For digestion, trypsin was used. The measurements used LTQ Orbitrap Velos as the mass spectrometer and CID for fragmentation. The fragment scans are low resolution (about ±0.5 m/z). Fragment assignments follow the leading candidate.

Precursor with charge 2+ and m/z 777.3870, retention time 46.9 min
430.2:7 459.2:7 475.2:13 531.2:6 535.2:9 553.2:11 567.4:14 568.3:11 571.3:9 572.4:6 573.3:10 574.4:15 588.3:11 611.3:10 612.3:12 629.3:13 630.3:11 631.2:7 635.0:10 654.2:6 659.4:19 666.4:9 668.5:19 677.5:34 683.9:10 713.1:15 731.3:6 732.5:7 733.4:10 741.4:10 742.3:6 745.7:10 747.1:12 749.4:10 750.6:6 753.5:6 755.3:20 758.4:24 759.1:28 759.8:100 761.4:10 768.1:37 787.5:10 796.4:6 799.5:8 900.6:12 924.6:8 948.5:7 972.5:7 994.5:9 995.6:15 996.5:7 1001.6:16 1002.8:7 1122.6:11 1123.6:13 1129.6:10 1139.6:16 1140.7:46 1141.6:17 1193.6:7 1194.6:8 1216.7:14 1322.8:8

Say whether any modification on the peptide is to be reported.
No.

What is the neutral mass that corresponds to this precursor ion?
Taking the proton mass 1.00728 off the m/z and then multiplying by 2 gives 1552.759 Da.

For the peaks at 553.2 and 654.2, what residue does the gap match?
The spacing comes out at 101.0. That corresponds to threonine (T), residue mass 101.0.

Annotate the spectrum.
475.2 -> y4 | 588.3 -> y5 | 659.4 -> y6 | 787.5 -> y7 | 900.6 -> y8 | 1001.6 -> y9 | 1129.6 -> y10 | 1216.7 -> y11 | 677.5 -> y12(2+) | 713.1 -> y13(2+) | 553.2 -> b5 | 654.2 -> b6 | 1322.8 -> b12 | 571.3 -> y5-NH3 | 535.2 -> b5-H2O | 749.4 -> b7-H2O | 948.5 -> b9-H2O | 768.1 -> parent-H2O(2+)

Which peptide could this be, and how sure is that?
EAHSQTLQAIQDGR (confidence 99%)

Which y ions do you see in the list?
y4, y5, y6, y7, y8, y9, y10, y11, y12 and y13.